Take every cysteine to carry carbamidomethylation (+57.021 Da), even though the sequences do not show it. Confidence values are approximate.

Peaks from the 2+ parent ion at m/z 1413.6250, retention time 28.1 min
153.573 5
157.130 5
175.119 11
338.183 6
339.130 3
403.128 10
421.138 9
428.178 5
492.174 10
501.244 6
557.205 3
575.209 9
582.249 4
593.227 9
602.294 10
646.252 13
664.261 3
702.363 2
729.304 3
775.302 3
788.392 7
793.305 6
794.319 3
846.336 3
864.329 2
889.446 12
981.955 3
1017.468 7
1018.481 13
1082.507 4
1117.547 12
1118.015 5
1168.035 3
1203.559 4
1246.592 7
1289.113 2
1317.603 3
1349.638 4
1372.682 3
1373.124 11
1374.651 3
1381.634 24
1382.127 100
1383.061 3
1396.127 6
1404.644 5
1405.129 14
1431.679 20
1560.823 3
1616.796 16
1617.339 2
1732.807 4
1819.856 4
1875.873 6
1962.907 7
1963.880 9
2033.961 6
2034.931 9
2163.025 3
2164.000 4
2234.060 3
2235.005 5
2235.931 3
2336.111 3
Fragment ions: 175.12 [y1] | 338.18 [y2] | 501.24 [y3] | 602.29 [y4] | 788.39 [y6] | 889.45 [y7] | 1018.48 [y8] | 1117.55 [y9] | 1246.59 [y10] | 1374.65 [y11] | 1431.68 [y12] | 1616.80 [y14] | 1875.87 [y17] | 1962.91 [y18] | 981.96 [y18++] | 2033.96 [y19] | 1017.47 [y19++] | 2163.03 [y20] | 2234.06 [y21] | 1168.04 [y22++] | 1203.56 [y23++] | 421.14 [b4] | 492.17 [b5] | 593.23 [b6] | 664.26 [b7] | 793.31 [b8] | 864.33 [b9] | 403.13 [b4-H2O] | 428.18 [b5-CH4SO] | 575.21 [b6-H2O] | 646.25 [b7-H2O] | 729.30 [b8-CH4SO] | 775.30 [b8-H2O] | 846.34 [b9-H2O] | 1404.64 [precursor-H2O++] | 1405.13 [precursor-NH3++]
Best candidate: [Acetyl]-SGSM[Oxidation]ATAEASGSDGKGQEVETSVTYYR
Conf.: 99%
Calculated monoisotopic mass: 2825.2298 Da
Share of listed intensity explained: 53%
Bond coverage: 19 of 26
From protein: Cytochrome b5 type B (CYB5B, O43169)
Protein's organism: Homo sapiens
Order not fixed by the main ion series: S1-M4, G11-D13, G14-K15, S22-V23

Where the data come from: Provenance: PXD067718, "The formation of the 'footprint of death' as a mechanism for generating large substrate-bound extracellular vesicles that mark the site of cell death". The biological material was derived from Homo sapiens. Sample details: strain: A431; treatment: BH3-mimetic cocktail (ABT-737 plus S63845); dose: 2.5 µM ABT-737, 0.5 µM S63845. enzyme=trypsin. Measured on Orbitrap Eclipse (HCD).